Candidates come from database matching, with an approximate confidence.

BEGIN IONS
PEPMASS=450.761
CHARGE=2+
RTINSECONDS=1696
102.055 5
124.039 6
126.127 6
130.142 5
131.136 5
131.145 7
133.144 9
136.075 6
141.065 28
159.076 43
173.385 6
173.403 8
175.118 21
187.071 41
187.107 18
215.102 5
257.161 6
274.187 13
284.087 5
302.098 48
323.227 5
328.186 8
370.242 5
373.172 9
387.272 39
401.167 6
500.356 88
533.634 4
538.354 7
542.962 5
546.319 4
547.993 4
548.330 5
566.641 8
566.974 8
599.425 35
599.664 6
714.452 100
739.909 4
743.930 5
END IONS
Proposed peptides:
1. GEDVILVR (confident, 99%)
Molecular formula: C39H69N11O13; Bonds covered: 6 of 7; Observed mass: 899.507 Da; Residues whose order the peaks leave open: G1-E2
Fragment ions: 102.055 -> Imm-E; 159.076 -> a2+; 175.118 -> y1+; 187.071 -> b2+; 187.107 -> DV-CO internal; 215.102 -> DV internal; 257.161 -> y2-NH3+; 274.187 -> y2+; 284.087 -> b3-H2O+; 302.098 -> b3+; 328.186 -> DVI internal; 370.242 -> y3-NH3+; 373.172 -> a4+; 387.272 -> y3+; 401.167 -> b4+; 500.356 -> y4+; 599.425 -> y5+; 714.452 -> y6+

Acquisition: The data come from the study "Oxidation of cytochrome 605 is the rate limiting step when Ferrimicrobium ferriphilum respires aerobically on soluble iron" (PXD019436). Origin (species): Ferrimicrobium acidiphilum DSM 19497. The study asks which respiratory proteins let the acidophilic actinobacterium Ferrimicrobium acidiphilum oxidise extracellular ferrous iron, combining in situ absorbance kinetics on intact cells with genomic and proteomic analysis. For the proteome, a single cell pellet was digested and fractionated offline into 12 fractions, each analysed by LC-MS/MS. Recorded for this sample: run type: fraction series; strain: DSM 19497; material: cells; fraction: basic reverse phase fraction 04. The digesting enzyme was trypsin. Mass spectrometer Orbitrap Fusion, fragmentation HCD.